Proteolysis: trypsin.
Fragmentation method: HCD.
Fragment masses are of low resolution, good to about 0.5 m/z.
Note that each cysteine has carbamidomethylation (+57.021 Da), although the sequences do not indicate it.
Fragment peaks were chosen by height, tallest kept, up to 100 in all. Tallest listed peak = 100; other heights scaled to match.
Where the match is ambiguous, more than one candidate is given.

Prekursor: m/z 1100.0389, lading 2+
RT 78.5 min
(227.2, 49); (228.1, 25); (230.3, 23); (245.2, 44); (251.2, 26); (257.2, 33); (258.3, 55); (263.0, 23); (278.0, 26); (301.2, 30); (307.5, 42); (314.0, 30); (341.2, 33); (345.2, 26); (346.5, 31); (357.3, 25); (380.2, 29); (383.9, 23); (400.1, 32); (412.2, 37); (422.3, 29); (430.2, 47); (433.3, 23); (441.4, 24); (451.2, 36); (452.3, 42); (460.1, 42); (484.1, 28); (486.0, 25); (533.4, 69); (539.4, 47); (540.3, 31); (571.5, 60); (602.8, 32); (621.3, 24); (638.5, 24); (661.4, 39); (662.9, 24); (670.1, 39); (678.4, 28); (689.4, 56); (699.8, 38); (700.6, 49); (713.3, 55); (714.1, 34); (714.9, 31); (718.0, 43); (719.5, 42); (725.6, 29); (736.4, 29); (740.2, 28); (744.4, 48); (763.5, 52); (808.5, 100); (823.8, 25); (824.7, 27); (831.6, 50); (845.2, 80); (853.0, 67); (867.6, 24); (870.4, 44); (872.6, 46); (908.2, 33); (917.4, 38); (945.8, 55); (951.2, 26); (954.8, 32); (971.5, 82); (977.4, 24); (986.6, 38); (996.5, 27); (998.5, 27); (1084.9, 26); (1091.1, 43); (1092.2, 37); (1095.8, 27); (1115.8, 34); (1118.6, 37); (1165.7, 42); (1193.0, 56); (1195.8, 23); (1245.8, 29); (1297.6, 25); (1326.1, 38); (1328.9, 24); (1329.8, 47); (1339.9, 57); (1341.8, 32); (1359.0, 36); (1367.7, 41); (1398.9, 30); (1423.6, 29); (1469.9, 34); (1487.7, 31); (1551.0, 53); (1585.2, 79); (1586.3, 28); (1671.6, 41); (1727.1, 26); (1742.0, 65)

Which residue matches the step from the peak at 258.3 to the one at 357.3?
Observed difference: 99.0. Matching residue: valine (V). Residue mass: 99.1.

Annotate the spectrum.
a3 (230.3); b3 (258.3); b4 (357.3); y5 (533.4); y6 (661.4); y7 (808.5); b10 (872.6); y8 (971.5); prec-H2O++ (1091.1); b12 (1115.8); y12 (1398.9); y16 (1742.0)

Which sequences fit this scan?
#1 LGSVTASGQADQLYFQATDAR | 99%

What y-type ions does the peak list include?
y5, y6, y7, y8, y12 and y16.

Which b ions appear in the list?
b3, b4, b10 and b12.

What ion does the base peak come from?
m/z 808.5 is labelled y7, which refers to the last 7 residues (FQATDAR), charge 1+.

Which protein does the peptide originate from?
Uncharacterized protein (DR_0459, Q9RX56), residues 96 to 116.